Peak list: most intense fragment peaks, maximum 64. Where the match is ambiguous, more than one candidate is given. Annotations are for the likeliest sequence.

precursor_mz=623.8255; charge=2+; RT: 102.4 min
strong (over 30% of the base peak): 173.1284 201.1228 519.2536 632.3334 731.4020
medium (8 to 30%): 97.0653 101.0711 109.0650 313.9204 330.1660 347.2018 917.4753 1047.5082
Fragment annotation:
173.1284	a2
201.1228	b2
330.1660	b3
347.2018	y3
519.2536	y5
632.3334	y6
731.4020	y7
917.4753	y8
Peptide: SLEWVIGDATR - very high
Modified residues: none; Matched intensity: 85%; Cleavages seen: 6 of 10; Protein match: CBM20 domain-containing protein (CHLRE_17g719900v5, A0A2K3CQ83); Order not fixed by the main ion series: S1-L2, G7-D8, A9-R11

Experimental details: Organism of origin: Chlamydomonas reinhardtii. The sample: material: soluble secretome of mating gametes; extract: SDS-PAGE gel slice, tryptic digest. Peptides were produced with trypsin as the protease. Recorded on Orbitrap Fusion.